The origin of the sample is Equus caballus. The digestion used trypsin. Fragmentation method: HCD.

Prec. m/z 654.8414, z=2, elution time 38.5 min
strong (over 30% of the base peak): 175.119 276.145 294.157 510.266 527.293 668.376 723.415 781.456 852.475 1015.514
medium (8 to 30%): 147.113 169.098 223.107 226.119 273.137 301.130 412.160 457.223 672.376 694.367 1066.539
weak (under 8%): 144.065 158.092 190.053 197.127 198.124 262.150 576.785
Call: GVHYEPVPPASR (very high, 99%)
Elemental formula: C59H89N17O17
Monoisotopic mass: 1307.6622 Da
Error: +4.6 ppm
Intensity explained: 59%
Taxon: Equus caballus
Neutral mass: 1307.668 Da
Order taken from the database: G1-V2, P6-V7, P8-A10
Explained peaks: y_1-17 = 158.092, internal PA = 169.098, y_1 = 175.119, internal PV = 197.127, y_2 = 262.150, internal HY-28 = 273.137, b_3-18 = 276.145, b_3 = 294.157, internal HY = 301.130, b_4 = 457.223, y_5-17 = 510.266, y_5 = 527.293, y_10(2+) = 576.785, y_7 = 723.415, y_9 = 1015.514